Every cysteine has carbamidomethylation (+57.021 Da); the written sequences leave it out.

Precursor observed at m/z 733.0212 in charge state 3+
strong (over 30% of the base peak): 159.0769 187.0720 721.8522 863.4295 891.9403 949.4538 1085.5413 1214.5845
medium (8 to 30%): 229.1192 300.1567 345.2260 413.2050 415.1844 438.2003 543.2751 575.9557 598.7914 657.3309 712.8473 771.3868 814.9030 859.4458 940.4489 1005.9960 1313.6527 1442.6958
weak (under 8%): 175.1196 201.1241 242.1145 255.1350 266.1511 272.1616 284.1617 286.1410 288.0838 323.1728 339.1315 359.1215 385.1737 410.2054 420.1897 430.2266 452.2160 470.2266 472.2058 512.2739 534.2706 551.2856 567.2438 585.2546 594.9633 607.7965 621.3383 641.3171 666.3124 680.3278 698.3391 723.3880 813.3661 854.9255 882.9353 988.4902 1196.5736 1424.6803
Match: DALDGPSVEVEPEHTFEGLR
Match confidence: 0.99
Formula: C95H145N25O35; Precursor mass error: +3.8 ppm; Share of listed intensity explained: 86%; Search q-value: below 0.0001; Neutral mass: 2196.042 Da; Stretches of unproven order: D1-A2, H14-T15, F16-E17, G18-L19
Assignments:
- 159.0769: a(2)
- 175.1196: y(1)
- 187.0720: b(2)
- 201.1241: int LD-CO
- 229.1192: int LD
- 242.1145: int GPS
- 266.1511: int PSV-H2O
- 272.1616: a(3)
- 284.1617: int PSV
- 286.1410: int LDG
- 300.1567: b(3)
- 345.2260: y(3)
- 413.2050: int PSVE
- 415.1844: b(4)
- 430.2266: y(7)++
- 472.2058: b(5)
- 512.2739: int PSVEV
- 534.2706: y(9)-H2O++
- 543.2751: y(9)++
- 598.7914: y(10)-H2O++
- 607.7965: y(10)++
- 621.3383: y(5)
- 641.3171: int PSVEVE
- 657.3309: y(11)++
- 712.8473: y(12)-H2O++
- 721.8522: y(12)++
- 771.3868: y(13)++
- 814.9030: y(14)++
- 859.4458: y(7)
- 863.4295: y(15)++
- 882.9353: y(16)-H2O++
- 891.9403: y(16)++
- 940.4489: y(17)-H2O++
- 949.4538: y(17)++
- 988.4902: y(8)
- 1005.9960: y(18)++
- 1085.5413: y(9)
- 1196.5736: y(10)-H2O
- 1214.5845: y(10)
- 1313.6527: y(11)
- 1424.6803: y(12)-H2O
- 1442.6958: y(12)

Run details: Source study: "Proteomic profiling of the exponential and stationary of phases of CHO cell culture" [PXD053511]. Species: Cricetulus griseus. Recorded for this sample: strain: CHO-K1GS (non-antibody producing); material: cell pellet; medium: CD FortiCHO with 4 mM L-glutamine; treatment: cycloheximide before harvest; dose: 100 µg/ml for 5 min; time: 96 h (exponential phase). The peptides come from proteins digested with trypsin. Note that the data were acquired on Orbitrap Eclipse with HCD fragmentation.